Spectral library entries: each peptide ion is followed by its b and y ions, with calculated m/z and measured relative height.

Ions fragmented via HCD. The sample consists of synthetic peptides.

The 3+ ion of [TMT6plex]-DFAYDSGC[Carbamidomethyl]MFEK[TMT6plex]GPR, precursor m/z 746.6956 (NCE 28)
699.3470 (100.0%) y10++
841.3929 (35.0%) b5+
343.7292 (32.0%) y4++
345.1971 (25.0%) b1+
563.3027 (12.0%) b3+
947.4449 (12.0%) y14++
492.2656 (8.0%) b2+
175.1190 (7.0%) y1+
838.3922 (7.0%) y12++
329.1932 (6.0%) y3+
873.9107 (6.0%) y13++
547.3049 (5.0%) y7++
756.8605 (5.0%) y11++
955.4469 (5.0%) b12++
1032.4840 (5.0%) b14++
481.7847 (4.0%) y6++
272.1717 (3.0%) y2+
627.3203 (3.0%) y8++
686.4510 (3.0%) y4+
985.4465 (3.0%) b7+
1145.4771 (3.0%) b8+
408.2505 (2.0%) y5++
655.8310 (2.0%) y9++
928.4250 (2.0%) b6+
962.5621 (2.0%) y6+
983.9576 (2.0%) b13++
1093.6025 (1.0%) y7+
1276.5176 (1.0%) b9+

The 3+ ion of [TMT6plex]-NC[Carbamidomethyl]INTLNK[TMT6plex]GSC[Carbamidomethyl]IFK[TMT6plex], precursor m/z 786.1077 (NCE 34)
376.2757 (100.0%) y1+
523.3442 (77.0%) y2+
344.2131 (71.0%) b1+
504.2438 (71.0%) b2+
706.4102 (62.0%) y8++
940.5123 (62.0%) y6+
708.9053 (53.0%) b8++
870.4976 (53.0%) y11++
731.3708 (48.0%) b4+
617.3278 (43.0%) b3+
649.3887 (43.0%) y7++
860.9474 (41.0%) b11++
832.4185 (36.0%) b5+
917.4894 (35.0%) b12++
636.4282 (31.0%) y3+
737.4160 (31.0%) b9++
780.9321 (29.0%) b10++
796.4589 (28.0%) y4+
762.9523 (27.0%) y9++
945.5025 (27.0%) b6+
813.4761 (26.0%) y10++
1007.0549 (26.0%) y13++
883.4909 (21.0%) y5+
927.0396 (19.0%) y12++
991.0236 (19.0%) b13++
1059.5454 (14.0%) b7+

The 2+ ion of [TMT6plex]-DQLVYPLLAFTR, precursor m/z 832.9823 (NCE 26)
685.4082 (100.0%) b4+
586.3398 (83.0%) b3+
848.4716 (76.0%) b5+
980.5564 (75.0%) y8+
345.1971 (73.0%) b1+
817.4930 (62.0%) y7+
473.2557 (53.0%) b2+
1079.6248 (40.0%) y9+
1320.7675 (36.0%) y11+
175.1190 (35.0%) y1+
1192.7089 (22.0%) y10+
1058.6084 (17.0%) b7+
1242.7295 (15.0%) b9+
1171.6924 (14.0%) b8+
494.2722 (9.0%) y4+
423.2350 (8.0%) y3+
607.3562 (5.0%) y5+
276.1666 (4.0%) y2+

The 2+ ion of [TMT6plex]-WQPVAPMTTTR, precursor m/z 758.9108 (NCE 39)
973.5135 (100.0%) y9+
544.3081 (75.0%) b2+
416.2495 (72.7%) b1+
175.1190 (51.1%) y1+
811.4664 (33.0%) b5+
1101.5721 (26.1%) y10+
706.3552 (22.7%) y6+
740.4293 (22.7%) b4+
1342.7026 (11.4%) b10+
777.3923 (10.2%) y7+
276.1666 (8.0%) y2+
641.3608 (8.0%) b3+
876.4608 (6.8%) y8+

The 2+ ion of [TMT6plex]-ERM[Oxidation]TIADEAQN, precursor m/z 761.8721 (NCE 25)
531.7762 (100.0%) b7++
695.8453 (96.2%) b10++
596.2975 (28.8%) b8++
631.8160 (27.5%) b9++
261.1194 (16.2%) y2+
461.1991 (6.2%) y4+
1062.5452 (6.2%) b7+
1262.6249 (6.2%) b9+
332.1565 (5.0%) y3+
359.2128 (5.0%) b1+
474.2627 (5.0%) b6++
876.4811 (5.0%) b5+
1191.5876 (5.0%) b8+
647.2631 (3.8%) y6+
947.5182 (3.8%) b6+
576.2260 (2.5%) y5+

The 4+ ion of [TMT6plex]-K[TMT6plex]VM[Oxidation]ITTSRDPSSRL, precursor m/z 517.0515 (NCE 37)
559.3198 (100.0%) y5+
502.9620 (28.0%) b9+++
294.2177 (12.0%) b1++
343.7519 (12.0%) b2++
462.2671 (12.0%) y4+
509.7674 (12.0%) y9++
280.1635 (8.0%) y5++
417.2696 (8.0%) b3++
459.2436 (8.0%) y8++
132.1019 (4.0%) y1+
464.6197 (4.0%) b8+++
524.3354 (4.0%) b5++
616.8333 (4.0%) y11++
674.3468 (4.0%) y6+

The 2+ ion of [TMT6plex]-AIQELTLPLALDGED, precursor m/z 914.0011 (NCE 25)
998.6083 (100.0%) b7+
829.3938 (66.0%) y8+
885.5243 (32.0%) b6+
1279.7823 (13.0%) b10+
548.2198 (12.0%) y5+
1208.7452 (12.0%) b9+
784.4766 (11.0%) b5+
619.2570 (9.0%) y6+
435.1358 (8.0%) y4+
942.4778 (7.0%) y9+
1392.8663 (7.0%) b11+
671.3926 (5.0%) b4+
320.1089 (3.0%) y3+
414.2914 (3.0%) b2+
542.3500 (3.0%) b3+
1507.8933 (3.0%) b12+
263.0874 (2.0%) y2+
1095.6611 (1.0%) b8+

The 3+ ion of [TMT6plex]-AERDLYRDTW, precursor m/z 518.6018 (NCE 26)
351.1926 (100.0%) b4++
853.4203 (83.3%) y6+
205.0972 (50.0%) y1+
562.7778 (50.0%) y8++
740.3362 (50.0%) y5+
293.6791 (33.3%) b3++
430.2499 (33.3%) b2+
968.4472 (33.3%) y7+
624.8303 (16.7%) b8++
675.3542 (16.7%) b9++

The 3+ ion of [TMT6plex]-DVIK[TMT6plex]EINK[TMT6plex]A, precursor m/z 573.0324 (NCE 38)
522.3287 (100.0%) b5++
345.1971 (97.0%) b1+
686.9500 (96.0%) y8++
561.3558 (80.0%) y3+
637.4158 (64.0%) y7++
580.8738 (54.0%) y6++
674.4398 (54.0%) y4+
444.2656 (45.0%) b2+
557.3496 (43.0%) b3+
578.8707 (42.0%) b6++
635.8922 (38.0%) b7++
803.4824 (37.0%) y5+
457.8074 (35.0%) b4++
447.3128 (28.0%) y2+

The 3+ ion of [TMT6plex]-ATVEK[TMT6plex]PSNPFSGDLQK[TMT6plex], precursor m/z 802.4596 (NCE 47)
402.2550 (100.0%) b2+
630.3660 (83.0%) b4+
301.2073 (79.0%) b1+
376.2757 (78.0%) y1+
501.3234 (51.0%) b3+
617.4184 (45.0%) y3+
504.3343 (38.0%) y2+
494.3156 (26.0%) b5++
643.3795 (22.0%) b8++
876.4988 (17.0%) y6+
586.3580 (14.0%) b7++
789.4668 (12.0%) y5+
987.6239 (10.0%) b5+
1120.6200 (9.0%) y8+
732.4453 (7.0%) y4+
1023.5672 (6.0%) y7+
691.9058 (3.0%) b9++
542.8420 (2.0%) b6++
894.9803 (2.0%) b13++
1418.7477 (2.0%) y11+
765.4401 (1.0%) b10++